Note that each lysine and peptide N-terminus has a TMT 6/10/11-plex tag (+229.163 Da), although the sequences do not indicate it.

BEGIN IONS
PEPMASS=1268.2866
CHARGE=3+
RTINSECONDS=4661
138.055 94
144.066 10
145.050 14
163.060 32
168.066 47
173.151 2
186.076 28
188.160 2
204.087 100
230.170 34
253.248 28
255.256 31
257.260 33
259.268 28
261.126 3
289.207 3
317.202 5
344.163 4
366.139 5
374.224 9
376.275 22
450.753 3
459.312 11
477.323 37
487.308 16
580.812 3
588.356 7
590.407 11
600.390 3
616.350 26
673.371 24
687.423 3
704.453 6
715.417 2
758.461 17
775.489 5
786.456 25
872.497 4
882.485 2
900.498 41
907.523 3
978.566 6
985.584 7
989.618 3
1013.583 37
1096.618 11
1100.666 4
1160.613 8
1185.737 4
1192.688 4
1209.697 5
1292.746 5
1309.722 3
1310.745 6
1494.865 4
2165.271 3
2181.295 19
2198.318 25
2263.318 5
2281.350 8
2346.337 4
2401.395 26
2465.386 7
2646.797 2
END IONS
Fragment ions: none made
Top hit: no peptide assigned
Precursor neutral mass: 3801.838 Da

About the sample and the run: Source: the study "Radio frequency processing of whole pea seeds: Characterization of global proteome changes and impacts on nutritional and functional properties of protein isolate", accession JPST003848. Derived from Lathyrus oleraceus subsp. oleraceus. Conditions of this sample: material: seed protein isolate. Protease for the digest: trypsin. The instrument was Q Exactive.